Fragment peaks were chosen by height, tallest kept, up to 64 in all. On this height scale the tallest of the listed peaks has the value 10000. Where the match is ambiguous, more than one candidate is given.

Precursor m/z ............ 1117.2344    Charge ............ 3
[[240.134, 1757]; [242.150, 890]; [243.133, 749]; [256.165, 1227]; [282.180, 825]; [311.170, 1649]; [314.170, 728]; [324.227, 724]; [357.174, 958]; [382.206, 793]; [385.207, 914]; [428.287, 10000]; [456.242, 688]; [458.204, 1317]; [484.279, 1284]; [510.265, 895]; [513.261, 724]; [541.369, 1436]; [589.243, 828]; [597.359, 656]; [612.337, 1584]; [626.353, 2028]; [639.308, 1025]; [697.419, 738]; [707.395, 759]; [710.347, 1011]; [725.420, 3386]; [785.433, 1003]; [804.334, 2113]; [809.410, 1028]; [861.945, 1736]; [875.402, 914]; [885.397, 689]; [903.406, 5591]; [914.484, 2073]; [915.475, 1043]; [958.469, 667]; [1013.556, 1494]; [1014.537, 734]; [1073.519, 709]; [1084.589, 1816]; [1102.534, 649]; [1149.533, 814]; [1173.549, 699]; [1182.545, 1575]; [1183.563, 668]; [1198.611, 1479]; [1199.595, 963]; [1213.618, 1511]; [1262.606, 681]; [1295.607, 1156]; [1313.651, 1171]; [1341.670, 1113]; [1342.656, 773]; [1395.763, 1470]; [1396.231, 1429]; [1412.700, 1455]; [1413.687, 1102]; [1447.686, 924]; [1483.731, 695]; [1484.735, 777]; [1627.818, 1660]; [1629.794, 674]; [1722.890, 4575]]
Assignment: IQDVGLVPMGGVM[+15.9949]SGAVPAAAAQEAVEEDIPIAK
Estimated probability: 60%
Alternatives: IQDVGLVPM[+15.9949]GGVMSGAVPAAAAQEAVEEDIPIAK - 40%
Protein match: Large ribosomal subunit protein bL12m (MRPL12, P52815)
Peak assignments for the leading candidate:
[[240.134, 1757] <int. PAA>; [242.150, 890] <b(2)>; [243.133, 749] <none>; [256.165, 1227] <none>; [282.180, 825] <int. PIA>; [311.170, 1649] <int. PAAA>; [314.170, 728] <none>; [324.227, 724] <int. IPI>; [357.174, 958] <b(3)>; [382.206, 793] <int. PAAAA>; [385.207, 914] <int. DVGL>; [428.287, 10000] <y(4)>; [456.242, 688] <b(4)>; [458.204, 1317] <none>; [484.279, 1284] <none>; [510.265, 895] <int. PAAAAQ>; [513.261, 724] <b(5)>; [541.369, 1436] <y(5)>; [589.243, 828] <int. PMGGVM[+15.9949]>; [597.359, 656] <none>; [612.337, 1584] <none>; [626.353, 2028] <b(6)>; [639.308, 1025] <none>; [697.419, 738] <a(7)>; [707.395, 759] <b(7)-H2O>; [710.347, 1011] <none>; [725.420, 3386] <b(7)>; [785.433, 1003] <y(7)>; [804.334, 2113] <none>; [809.410, 1028] <none>; [861.945, 1736] <y(17)++>; [875.402, 914] <none>; [885.397, 689] <none>; [903.406, 5591] <none>; [914.484, 2073] <y(8)>; [915.475, 1043] <none>; [958.469, 667] <none>; [1013.556, 1494] <y(9)>; [1014.537, 734] <none>; [1073.519, 709] <none>; [1084.589, 1816] <y(10)>; [1102.534, 649] <none>; [1149.533, 814] <none>; [1173.549, 699] <none>; [1182.545, 1575] <none>; [1183.563, 668] <none>; [1198.611, 1479] <none>; [1199.595, 963] <none>; [1213.618, 1511] <y(11)>; [1262.606, 681] <none>; [1295.607, 1156] <none>; [1313.651, 1171] <b(13)>; [1341.670, 1113] <y(12)>; [1342.656, 773] <none>; [1395.763, 1470] <none>; [1396.231, 1429] <none>; [1412.700, 1455] <y(13)>; [1413.687, 1102] <none>; [1447.686, 924] <none>; [1483.731, 695] <none>; [1484.735, 777] <none>; [1627.818, 1660] <b(17)>; [1629.794, 674] <none>; [1722.890, 4575] <y(17)>]

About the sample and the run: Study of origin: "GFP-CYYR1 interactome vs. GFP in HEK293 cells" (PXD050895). The sample comes from Homo sapiens. Enzyme: trypsin. Acquired on Q Exactive HF-X with HCD.